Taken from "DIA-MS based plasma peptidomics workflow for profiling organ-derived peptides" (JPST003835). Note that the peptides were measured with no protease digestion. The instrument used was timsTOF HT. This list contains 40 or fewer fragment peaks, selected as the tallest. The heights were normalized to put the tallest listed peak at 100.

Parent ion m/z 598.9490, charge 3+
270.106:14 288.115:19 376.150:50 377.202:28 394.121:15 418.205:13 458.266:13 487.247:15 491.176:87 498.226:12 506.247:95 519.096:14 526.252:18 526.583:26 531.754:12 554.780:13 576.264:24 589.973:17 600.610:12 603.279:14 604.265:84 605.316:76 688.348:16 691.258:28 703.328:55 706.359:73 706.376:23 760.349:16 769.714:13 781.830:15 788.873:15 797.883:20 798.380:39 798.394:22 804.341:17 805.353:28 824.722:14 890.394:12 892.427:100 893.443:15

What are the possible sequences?
#1 AEPYDDIVGETVEKTE, probability 99%

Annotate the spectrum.
377.202 → y3
506.247 → y4
605.316 → y5
706.359 → y6
418.205 → y7^2
892.427 → y8
797.883 → y14^2
691.258 → b6
804.341 → b7
688.348 → y6-H2O
487.247 → y9-H2O^2
788.873 → y14-H2O^2
376.150 → internal-PYD
491.176 → internal-PYDD
604.265 → internal-PYDDI
703.328 → internal-PYDDIV

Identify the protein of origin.
Microtubule-associated protein 4 (Map4, P27546), residues 31 to 46.

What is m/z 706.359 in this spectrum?
It is y6 at m/z 706.359: the last 6 residues (TVEKTE), charge 1+.